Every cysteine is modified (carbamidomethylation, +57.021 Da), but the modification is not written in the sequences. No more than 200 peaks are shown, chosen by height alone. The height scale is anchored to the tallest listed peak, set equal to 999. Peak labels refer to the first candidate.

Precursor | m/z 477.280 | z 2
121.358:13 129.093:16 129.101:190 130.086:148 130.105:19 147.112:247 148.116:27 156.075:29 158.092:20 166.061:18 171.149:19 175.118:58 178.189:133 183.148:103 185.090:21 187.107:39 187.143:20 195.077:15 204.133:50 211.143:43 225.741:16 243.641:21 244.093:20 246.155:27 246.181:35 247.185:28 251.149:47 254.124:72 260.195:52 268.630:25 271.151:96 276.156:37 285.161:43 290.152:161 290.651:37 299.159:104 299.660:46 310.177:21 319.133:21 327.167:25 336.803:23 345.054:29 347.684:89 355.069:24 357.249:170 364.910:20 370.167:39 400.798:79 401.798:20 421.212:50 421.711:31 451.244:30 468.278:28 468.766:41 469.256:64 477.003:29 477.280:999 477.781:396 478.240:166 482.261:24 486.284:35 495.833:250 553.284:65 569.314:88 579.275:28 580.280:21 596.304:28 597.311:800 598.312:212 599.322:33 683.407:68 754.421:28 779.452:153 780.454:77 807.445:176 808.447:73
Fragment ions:
147.112 y1
260.195 y2
357.249 y3
683.407 y6
271.151 b2
469.256 b4
597.311 b5
299.159 b5++
347.684 b6++
807.445 b7
129.101 y1-H2O
130.086 y1-NH3
254.124 b2-NH3
451.244 b4-H2O
290.152 b5-H2O++
569.314 a5
779.452 a7
468.278 precursor-H2O++
468.766 precursor-NH3++
477.280 precursor++
183.148 int. PL-CO
211.143 int. PL
327.167 int. PTQ
130.105 y1-H2O 13C
148.116 y1 13C
290.651 b5-H2O++ 13C
299.660 b5++ 13C
477.781 precursor++ 13C
598.312 b5 13C
780.454 a7 13C
808.447 b7 13C
Best candidate: NRPTQPLK
Confidence in the match: very high, 98%
Mods: none | Elemental formula: C41H72N14O12 | Calculated mass: 952.5454 Da | Bond coverage: 5 of 7 | Stretches of unproven order: N1-R2, P3-T4

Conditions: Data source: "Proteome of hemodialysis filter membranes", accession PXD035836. The sample was sourced from Homo sapiens. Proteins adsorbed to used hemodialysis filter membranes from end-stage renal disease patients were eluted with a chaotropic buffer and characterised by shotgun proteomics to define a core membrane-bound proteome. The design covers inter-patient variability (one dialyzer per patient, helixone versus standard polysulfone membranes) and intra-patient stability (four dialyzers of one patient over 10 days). Conditions of this sample: material: hemodialysis membrane eluate; clinical group: end stage renal disease; treatment: hemodialysis; extract: chaotropic buffer elution; method: Orbitrap Fusion Lumos. The digesting enzyme was trypsin. The method of fragmentation was HCD.